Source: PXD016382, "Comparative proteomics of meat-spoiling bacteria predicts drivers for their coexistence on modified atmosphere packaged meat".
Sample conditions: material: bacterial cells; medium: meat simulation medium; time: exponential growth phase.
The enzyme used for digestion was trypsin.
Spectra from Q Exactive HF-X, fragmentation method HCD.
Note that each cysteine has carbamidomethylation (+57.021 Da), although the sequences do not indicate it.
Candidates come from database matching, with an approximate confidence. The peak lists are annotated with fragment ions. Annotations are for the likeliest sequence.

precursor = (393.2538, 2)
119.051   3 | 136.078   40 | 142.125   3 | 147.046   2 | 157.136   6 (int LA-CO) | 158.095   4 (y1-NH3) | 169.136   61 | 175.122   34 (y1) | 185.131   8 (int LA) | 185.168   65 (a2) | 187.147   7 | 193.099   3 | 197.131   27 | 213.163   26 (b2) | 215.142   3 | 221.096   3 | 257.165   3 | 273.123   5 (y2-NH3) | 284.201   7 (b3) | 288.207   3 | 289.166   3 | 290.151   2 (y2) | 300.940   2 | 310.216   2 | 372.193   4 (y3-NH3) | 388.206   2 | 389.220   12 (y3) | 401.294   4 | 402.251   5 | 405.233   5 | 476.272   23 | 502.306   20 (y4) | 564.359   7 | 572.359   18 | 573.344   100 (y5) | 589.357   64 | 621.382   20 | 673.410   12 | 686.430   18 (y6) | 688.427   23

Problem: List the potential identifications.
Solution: VLALVDR
Confidence: very strong, 99%
Likely interfering peptide: ITGLLGGR (2+), giving b2 215.142, y3 289.166, y4 402.251, y6 572.359, y7 673.410